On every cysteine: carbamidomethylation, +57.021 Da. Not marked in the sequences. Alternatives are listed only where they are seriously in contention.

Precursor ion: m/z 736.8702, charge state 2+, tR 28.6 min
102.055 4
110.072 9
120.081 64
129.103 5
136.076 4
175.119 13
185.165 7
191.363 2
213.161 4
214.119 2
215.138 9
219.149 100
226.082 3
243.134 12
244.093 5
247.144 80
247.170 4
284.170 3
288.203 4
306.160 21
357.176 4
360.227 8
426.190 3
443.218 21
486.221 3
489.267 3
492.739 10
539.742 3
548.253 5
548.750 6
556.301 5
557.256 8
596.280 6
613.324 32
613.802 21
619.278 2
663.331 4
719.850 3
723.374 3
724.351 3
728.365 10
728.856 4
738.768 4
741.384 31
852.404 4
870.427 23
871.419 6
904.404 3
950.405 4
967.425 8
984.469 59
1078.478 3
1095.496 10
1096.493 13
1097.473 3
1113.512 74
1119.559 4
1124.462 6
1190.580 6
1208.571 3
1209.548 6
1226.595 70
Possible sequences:
  FVIENEQGLHMR (near certain, 99%)
Mods: none
Molecular formula: C64H101N19O19S
Cleavages seen: 11 of 11
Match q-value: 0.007
Precursor neutral mass: 1471.726 Da
Residues whose order the peaks leave open: none
Labelled peaks: E immonium (102.055), H immonium (110.072), F immonium (120.081), y1 (175.119), int. VI-CO (185.165), int. VI (213.161), int. IE-CO (215.138), a2 (219.149), int. EN-H2O (226.082), int. IE (243.134), int. EN (244.093), b2 (247.144), y2 (306.160), int. IEN (357.176), b3 (360.227), y3-NH3 (426.190), y3 (443.218), int. IENE (486.221), b4 (489.267), y8++ (492.739), y9-H2O++ (548.253), y9-NH3++ (548.750), y4 (556.301), y9++ (557.256), y5 (613.324), y10++ (613.802), y11++ (663.331), y6-NH3 (724.351), precursor-NH3++ (728.365), y6 (741.384), y7-H2O (852.404), y7 (870.427), y8 (984.469), y9-H2O (1095.496), y9-NH3 (1096.493), y9 (1113.512), y10-H2O (1208.571), y10 (1226.595)

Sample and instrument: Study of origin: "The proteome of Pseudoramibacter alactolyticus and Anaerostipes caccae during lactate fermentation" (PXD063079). Species in the dataset: Anaerostipes caccae and Pseudoramibacter alactolyticus. Recorded for this sample: material: cells; time: mid-exponential phase. The peptides result from digestion with trypsin. For these measurements the instrument was Q Exactive and fragmentation was done by HCD.